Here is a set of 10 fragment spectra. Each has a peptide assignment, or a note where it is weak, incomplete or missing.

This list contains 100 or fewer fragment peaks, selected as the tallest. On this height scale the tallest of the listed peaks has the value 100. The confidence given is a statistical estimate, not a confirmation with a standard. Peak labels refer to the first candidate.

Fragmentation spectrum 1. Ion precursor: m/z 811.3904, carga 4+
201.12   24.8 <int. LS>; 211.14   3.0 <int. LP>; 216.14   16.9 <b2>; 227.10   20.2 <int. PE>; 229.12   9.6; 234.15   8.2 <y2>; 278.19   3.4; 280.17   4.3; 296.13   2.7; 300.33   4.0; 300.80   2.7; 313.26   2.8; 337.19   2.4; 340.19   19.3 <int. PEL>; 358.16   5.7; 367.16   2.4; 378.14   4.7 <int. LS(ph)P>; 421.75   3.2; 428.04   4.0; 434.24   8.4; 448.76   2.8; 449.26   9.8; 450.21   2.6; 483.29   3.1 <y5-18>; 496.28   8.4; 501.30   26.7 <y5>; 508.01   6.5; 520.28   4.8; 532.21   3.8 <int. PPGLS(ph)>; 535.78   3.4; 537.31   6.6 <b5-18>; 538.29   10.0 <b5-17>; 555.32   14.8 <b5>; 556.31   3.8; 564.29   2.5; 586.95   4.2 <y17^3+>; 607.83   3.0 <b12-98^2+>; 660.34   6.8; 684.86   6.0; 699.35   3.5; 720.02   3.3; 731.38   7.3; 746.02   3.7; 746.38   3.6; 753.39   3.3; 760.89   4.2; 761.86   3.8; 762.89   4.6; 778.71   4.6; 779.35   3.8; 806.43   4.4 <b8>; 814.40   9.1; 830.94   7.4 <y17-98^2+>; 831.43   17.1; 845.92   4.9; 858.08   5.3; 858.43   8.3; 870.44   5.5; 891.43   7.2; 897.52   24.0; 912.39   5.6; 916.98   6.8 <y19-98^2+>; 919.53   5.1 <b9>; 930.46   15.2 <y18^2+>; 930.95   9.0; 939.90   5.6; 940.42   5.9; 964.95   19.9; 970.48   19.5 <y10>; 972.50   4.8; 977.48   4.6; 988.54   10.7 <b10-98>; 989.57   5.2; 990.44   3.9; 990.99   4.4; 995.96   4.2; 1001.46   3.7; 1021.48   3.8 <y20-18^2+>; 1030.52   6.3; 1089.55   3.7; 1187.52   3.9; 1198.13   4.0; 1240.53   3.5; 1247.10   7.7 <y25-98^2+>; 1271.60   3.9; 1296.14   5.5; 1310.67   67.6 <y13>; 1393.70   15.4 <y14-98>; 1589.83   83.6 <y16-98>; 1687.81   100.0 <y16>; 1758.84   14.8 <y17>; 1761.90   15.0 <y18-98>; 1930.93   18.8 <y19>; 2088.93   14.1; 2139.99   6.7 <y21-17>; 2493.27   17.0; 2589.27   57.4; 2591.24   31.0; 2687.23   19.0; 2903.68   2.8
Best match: SKPELPPGLS(ph)PEATAPVT(ph)PSRPEGGEPGLSK (confidence 0.99)
PTMs: phosphorylation on S10 and phosphorylation on T18; Calculated monoisotopic mass: 3241.5309 Da; Cleavages seen: 12 of 30; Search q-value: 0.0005; From protein: Partner of Y14 and mago (PYM1, Q9BRP8); Neutral mass: 3241.532 Da

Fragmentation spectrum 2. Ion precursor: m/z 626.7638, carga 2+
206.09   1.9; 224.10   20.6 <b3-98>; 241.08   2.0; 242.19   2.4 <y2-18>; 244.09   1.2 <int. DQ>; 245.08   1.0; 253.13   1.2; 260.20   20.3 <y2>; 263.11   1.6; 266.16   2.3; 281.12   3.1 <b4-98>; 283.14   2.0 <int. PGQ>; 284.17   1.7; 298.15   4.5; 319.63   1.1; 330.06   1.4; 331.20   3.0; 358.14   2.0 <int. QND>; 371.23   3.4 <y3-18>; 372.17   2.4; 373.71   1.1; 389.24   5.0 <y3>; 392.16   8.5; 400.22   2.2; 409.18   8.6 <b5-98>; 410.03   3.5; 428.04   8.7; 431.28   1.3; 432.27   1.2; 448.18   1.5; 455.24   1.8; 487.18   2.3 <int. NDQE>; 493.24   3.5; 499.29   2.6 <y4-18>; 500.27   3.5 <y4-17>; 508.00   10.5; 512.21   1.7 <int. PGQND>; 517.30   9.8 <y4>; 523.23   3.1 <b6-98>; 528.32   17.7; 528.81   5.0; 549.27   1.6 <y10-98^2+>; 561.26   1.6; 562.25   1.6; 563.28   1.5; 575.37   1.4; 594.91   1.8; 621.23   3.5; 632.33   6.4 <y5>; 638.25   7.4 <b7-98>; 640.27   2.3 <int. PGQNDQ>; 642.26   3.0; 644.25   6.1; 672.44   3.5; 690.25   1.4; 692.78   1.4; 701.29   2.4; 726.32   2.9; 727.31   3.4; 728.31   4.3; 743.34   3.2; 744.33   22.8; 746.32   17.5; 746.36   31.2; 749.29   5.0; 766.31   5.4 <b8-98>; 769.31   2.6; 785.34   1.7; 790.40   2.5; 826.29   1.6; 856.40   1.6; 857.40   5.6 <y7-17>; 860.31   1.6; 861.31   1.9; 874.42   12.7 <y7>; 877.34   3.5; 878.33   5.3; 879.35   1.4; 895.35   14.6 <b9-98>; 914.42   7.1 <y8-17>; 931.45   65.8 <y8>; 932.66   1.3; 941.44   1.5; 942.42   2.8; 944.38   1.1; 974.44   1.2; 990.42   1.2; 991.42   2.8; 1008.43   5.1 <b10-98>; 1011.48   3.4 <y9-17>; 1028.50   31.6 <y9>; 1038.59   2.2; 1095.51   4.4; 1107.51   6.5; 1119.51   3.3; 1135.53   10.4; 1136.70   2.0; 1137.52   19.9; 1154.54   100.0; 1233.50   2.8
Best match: GS(ph)PGQNDQELK (confidence 0.99)
PTMs: phosphorylation on S2; Calculated monoisotopic mass: 1251.5133 Da; Cleavages seen: 7 of 10; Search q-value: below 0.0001; From protein: tRNA dimethylallyltransferase (TRIT1, Q9H3H1); Neutral mass: 1251.513 Da

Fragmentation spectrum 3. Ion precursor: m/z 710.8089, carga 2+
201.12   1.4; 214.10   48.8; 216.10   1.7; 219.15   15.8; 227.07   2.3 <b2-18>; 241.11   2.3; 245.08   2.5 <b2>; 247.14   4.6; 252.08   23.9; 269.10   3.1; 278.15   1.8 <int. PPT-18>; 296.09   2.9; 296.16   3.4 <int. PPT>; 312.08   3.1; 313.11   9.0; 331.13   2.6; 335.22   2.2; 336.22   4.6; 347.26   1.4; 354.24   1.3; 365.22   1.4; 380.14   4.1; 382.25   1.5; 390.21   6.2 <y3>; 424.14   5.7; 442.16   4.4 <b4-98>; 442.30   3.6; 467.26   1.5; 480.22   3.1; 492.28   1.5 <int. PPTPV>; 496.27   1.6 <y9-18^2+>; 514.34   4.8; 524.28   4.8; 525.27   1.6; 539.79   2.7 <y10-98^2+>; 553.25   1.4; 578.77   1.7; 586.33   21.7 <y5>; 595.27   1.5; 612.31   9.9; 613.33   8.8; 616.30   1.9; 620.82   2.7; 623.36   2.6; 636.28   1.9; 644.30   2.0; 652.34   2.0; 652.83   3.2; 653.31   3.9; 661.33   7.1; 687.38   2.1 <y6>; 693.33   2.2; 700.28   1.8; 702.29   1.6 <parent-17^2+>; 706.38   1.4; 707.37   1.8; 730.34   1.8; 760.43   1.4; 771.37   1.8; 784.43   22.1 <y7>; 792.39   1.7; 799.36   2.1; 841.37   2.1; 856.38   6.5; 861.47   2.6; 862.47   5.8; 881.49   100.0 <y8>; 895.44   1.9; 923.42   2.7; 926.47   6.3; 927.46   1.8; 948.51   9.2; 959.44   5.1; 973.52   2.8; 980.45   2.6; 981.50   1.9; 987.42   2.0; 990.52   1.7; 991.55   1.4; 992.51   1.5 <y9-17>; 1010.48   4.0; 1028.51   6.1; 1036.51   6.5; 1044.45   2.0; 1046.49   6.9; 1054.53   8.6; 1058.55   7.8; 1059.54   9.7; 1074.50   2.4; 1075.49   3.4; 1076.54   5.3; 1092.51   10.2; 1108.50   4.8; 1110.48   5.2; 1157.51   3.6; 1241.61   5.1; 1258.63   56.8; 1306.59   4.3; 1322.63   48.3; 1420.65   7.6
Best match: EDS(ph)QPPTPVSQR (confidence 0.99)
PTMs: phosphorylation on S3; Calculated monoisotopic mass: 1419.6031 Da; Cleavages seen: 6 of 11; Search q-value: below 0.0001; From protein: Zinc finger protein ubi-d4 (DPF2, Q92785); Neutral mass: 1419.603 Da

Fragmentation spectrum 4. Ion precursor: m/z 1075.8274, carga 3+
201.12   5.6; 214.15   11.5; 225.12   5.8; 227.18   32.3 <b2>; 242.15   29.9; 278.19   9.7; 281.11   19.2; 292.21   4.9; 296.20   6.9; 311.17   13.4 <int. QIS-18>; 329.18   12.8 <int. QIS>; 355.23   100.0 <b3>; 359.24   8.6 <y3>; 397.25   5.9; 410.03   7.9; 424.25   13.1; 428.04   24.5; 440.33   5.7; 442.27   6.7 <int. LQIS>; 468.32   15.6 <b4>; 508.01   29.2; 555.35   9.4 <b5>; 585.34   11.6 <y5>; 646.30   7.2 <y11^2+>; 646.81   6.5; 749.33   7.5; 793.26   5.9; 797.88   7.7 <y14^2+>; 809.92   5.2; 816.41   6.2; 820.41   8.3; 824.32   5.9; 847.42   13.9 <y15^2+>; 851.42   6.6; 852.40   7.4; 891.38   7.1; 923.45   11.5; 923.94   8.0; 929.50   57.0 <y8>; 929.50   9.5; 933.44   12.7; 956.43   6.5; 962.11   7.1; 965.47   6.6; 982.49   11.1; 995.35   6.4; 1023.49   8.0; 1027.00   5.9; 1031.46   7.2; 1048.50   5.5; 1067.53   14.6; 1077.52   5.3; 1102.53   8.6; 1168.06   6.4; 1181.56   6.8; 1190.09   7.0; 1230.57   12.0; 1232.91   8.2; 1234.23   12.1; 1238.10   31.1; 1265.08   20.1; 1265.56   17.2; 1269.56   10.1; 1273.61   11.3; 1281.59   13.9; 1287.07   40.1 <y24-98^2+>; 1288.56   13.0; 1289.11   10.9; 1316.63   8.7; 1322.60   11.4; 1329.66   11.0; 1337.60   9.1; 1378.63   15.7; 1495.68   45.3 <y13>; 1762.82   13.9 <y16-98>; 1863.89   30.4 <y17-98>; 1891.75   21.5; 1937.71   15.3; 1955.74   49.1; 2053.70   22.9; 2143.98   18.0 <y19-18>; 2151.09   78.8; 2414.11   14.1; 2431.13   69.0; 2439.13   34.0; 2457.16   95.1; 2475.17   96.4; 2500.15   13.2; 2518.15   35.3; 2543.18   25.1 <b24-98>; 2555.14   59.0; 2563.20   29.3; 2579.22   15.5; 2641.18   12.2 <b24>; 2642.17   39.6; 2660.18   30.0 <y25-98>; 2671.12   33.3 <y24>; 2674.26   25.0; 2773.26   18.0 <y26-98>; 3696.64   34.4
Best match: LLQISPS(ph)SGTTVTS(ph)VVGFSC(cam)DGMRPEAIR (confidence 0.15); else LLQISPSS(ph)GTTVTS(ph)VVGFSC(cam)DGMRPEAIR (confidence 0.15); else LLQISPSSGTT(ph)VTS(ph)VVGFSC(cam)DGMRPEAIR (confidence 0.05); else LLQISPSSGT(ph)TVTS(ph)VVGFSC(cam)DGMRPEAIR (confidence 0.05); else anything else (confidence 0.60)
Positional isomers that this scan does not fully resolve.
Neutral mass: 3224.460 Da

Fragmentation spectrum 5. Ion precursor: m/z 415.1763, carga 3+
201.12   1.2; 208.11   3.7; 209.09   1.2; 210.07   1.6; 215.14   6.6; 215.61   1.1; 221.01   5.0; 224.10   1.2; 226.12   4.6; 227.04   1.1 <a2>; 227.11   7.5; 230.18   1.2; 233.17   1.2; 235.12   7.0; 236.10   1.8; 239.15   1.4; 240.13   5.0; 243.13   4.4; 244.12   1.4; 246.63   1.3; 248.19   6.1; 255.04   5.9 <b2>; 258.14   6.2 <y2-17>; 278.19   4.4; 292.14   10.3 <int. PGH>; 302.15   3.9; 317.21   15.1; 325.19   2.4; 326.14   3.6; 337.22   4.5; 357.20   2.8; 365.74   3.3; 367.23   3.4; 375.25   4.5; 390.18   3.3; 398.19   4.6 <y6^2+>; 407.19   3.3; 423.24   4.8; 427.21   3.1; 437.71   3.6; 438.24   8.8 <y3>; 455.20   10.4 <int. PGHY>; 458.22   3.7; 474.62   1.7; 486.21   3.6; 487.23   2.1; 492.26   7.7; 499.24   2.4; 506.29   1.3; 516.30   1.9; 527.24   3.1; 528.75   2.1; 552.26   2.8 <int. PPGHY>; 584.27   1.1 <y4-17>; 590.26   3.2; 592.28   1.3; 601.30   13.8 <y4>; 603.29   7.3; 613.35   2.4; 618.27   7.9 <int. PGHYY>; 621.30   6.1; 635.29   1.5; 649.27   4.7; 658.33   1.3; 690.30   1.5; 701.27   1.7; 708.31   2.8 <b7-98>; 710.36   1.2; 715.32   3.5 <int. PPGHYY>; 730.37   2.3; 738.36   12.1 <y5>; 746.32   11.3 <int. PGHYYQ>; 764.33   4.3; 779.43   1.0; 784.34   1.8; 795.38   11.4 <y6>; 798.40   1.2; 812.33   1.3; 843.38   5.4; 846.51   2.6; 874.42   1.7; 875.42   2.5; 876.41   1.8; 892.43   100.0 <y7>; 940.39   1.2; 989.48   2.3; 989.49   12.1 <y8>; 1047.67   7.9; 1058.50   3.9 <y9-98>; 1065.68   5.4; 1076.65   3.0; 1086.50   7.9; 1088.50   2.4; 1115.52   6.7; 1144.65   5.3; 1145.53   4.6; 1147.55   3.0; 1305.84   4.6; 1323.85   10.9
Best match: SS(ph)PPGHYYQK (confidence 0.70); else S(ph)SPPGHYYQK (confidence 0.25)
Positional isomers that this scan does not fully resolve.
From protein: OCIA domain-containing protein 1 (OCIAD1, Q9NX40); Neutral mass: 1242.507 Da

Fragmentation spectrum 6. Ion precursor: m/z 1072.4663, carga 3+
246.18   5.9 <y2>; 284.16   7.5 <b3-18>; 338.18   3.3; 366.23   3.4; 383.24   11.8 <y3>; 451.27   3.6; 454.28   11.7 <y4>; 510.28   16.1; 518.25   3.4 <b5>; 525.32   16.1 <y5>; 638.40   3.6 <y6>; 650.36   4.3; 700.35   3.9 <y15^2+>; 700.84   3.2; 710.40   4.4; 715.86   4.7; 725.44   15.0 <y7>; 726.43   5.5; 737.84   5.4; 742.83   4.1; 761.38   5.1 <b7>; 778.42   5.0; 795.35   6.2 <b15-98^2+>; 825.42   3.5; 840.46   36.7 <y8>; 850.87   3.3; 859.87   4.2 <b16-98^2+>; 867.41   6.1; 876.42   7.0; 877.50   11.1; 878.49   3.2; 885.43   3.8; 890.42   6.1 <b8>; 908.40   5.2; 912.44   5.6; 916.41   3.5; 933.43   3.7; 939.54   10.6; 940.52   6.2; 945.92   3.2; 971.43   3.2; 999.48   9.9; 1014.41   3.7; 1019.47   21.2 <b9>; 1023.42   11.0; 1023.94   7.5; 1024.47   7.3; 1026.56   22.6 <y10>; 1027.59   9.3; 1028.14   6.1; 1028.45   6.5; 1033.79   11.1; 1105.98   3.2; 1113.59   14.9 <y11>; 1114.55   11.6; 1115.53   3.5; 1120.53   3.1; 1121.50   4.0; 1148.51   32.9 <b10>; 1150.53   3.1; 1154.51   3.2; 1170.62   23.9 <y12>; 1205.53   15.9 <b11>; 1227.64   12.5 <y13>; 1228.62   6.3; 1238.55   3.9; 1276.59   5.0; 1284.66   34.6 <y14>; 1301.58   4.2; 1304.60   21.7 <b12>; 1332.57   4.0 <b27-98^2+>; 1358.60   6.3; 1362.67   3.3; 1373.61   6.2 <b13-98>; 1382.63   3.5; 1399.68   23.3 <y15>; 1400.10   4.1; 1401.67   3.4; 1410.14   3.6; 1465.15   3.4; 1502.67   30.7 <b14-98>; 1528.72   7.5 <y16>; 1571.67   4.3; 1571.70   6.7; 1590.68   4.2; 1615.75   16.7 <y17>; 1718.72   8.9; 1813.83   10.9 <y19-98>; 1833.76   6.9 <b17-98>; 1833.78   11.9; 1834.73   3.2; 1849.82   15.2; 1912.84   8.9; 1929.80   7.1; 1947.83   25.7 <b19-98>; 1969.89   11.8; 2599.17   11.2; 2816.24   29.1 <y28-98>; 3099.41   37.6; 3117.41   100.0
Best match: TSITDSREEEGVS(ph)ESEDGGGSSVDSLAAHVK (confidence 0.85); else TSITDSREEEGVSES(ph)EDGGGSSVDSLAAHVK (confidence 0.10)
Positional isomers that this scan does not fully resolve.
PTMs: phosphorylation on S13; Calculated monoisotopic mass: 3214.3787 Da; Cleavages seen: 22 of 30; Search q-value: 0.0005; From protein: Centrosome-associated protein ALMS1 (ALMS1, Q8TCU4); Neutral mass: 3214.377 Da

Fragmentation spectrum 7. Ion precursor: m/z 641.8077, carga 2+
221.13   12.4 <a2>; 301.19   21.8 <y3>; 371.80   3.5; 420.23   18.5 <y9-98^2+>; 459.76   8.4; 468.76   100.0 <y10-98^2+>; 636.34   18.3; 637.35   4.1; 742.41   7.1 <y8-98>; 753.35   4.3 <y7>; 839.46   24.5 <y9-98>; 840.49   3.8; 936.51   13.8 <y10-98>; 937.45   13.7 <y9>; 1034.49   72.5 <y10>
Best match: FTPPSTALS(ph)PGK (confidence 0.75); else FTPPST(ph)ALSPGK (confidence 0.10); else FTPPS(ph)TALSPGK (confidence 0.05)
Positional isomers that this scan does not fully resolve.
From protein: Runt-related transcription factor 1 (RUNX1, Q01196); Neutral mass: 1281.601 Da

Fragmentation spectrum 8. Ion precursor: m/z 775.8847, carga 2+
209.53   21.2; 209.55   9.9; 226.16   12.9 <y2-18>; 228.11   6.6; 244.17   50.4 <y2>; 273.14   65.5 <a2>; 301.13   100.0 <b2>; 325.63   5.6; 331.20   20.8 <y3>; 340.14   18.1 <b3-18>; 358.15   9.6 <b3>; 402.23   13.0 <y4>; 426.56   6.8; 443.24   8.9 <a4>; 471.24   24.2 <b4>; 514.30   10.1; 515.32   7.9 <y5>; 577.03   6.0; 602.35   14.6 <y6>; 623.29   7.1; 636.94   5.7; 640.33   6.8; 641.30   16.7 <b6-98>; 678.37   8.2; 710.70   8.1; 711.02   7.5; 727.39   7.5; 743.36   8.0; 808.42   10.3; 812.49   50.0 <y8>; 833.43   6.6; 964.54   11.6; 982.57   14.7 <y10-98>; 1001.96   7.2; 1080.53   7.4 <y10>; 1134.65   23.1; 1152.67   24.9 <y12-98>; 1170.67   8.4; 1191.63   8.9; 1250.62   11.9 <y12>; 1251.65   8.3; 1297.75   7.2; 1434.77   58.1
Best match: HYGITS(ph)PISLASPK (confidence 0.85); else HYGIT(ph)SPISLASPK (confidence 0.15)
Positional isomers that this scan does not fully resolve.
PTMs: phosphorylation on S6; Calculated monoisotopic mass: 1549.7542 Da; Cleavages seen: 9 of 13; From protein: Poly(A) polymerase gamma (PAPOLG, Q9BWT3); Neutral mass: 1549.755 Da

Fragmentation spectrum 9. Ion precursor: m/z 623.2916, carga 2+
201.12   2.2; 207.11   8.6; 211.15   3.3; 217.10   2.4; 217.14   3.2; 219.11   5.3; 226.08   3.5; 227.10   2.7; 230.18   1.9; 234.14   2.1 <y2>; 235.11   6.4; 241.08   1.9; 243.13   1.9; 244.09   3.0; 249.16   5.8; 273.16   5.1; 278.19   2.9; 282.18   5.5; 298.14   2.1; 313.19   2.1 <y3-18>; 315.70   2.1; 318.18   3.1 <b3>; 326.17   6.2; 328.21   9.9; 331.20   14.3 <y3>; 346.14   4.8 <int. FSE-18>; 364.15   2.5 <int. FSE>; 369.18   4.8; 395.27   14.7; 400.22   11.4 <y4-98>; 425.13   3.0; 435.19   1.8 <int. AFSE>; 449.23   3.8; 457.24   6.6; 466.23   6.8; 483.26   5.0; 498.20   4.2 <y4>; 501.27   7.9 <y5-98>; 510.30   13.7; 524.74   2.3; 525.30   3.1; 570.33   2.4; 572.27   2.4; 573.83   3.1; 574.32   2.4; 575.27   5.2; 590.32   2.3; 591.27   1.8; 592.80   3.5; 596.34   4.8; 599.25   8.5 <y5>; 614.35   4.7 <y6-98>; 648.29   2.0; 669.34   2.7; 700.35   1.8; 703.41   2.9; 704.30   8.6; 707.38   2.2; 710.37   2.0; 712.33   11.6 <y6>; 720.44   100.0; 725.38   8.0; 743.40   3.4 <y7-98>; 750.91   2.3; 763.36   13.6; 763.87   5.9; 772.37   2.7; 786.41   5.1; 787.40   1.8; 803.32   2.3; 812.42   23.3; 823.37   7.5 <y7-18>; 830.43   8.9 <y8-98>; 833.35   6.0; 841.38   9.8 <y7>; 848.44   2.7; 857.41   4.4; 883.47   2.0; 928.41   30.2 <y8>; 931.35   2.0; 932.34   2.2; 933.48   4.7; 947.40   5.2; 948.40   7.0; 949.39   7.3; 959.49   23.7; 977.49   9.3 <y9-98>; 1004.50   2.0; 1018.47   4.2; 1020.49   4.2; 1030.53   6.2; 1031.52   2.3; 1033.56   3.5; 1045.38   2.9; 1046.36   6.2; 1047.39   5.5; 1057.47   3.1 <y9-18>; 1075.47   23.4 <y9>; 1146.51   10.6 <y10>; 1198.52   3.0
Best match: VAFSEITS(ph)PSK (confidence 0.98)
PTMs: phosphorylation on S8; Calculated monoisotopic mass: 1244.5690 Da; Cleavages seen: 9 of 10; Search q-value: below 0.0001; From protein: Origin recognition complex subunit 1 (ORC1, Q13415); Neutral mass: 1244.569 Da

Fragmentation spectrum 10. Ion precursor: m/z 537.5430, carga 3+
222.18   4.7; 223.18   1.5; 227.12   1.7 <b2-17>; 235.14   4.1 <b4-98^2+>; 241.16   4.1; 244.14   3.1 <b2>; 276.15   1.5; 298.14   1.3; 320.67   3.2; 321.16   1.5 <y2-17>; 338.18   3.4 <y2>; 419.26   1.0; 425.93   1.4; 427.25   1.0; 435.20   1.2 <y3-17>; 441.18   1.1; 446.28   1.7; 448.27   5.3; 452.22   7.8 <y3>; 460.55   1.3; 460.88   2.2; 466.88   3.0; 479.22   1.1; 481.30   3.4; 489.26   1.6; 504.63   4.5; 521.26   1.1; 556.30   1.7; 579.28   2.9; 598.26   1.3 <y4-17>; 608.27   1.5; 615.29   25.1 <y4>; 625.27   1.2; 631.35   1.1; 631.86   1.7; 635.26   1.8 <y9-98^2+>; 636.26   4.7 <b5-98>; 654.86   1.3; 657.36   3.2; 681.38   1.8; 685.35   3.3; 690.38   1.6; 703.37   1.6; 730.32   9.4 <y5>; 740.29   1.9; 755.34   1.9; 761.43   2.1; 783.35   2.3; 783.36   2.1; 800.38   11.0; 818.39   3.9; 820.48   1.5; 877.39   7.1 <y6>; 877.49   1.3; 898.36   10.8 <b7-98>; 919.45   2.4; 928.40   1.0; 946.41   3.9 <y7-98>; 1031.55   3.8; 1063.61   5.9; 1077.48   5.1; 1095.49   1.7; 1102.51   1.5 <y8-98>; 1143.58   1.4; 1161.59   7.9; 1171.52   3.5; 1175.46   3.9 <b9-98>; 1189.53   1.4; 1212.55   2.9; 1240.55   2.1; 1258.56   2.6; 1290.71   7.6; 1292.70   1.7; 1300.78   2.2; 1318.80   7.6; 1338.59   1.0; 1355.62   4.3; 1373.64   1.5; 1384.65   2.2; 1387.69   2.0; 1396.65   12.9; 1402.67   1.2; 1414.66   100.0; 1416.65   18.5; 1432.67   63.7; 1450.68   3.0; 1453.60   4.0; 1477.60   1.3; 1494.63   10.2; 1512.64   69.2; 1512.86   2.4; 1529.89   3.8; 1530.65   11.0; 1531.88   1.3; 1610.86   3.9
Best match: SRS(ph)RS(ph)FDYNYR (confidence 0.98)
PTMs: phosphorylation on S3 and phosphorylation on S5; Calculated monoisotopic mass: 1609.6076 Da; Cleavages seen: 6 of 10; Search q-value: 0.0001; From protein: Serine/arginine-rich splicing factor 10 (SRSF10, O75494); Neutral mass: 1609.607 Da

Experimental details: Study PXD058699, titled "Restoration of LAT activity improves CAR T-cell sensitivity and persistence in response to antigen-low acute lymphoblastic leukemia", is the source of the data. The biological source of the sample is Homo sapiens. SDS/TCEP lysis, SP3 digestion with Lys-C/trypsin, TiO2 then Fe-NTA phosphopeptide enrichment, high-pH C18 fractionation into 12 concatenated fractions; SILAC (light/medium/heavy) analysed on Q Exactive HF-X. Digest: trypsin. The peptides were measured on Q Exactive HF-X. Processing: isotope clusters collapsed and converted to charge 1; other peaks left as measured.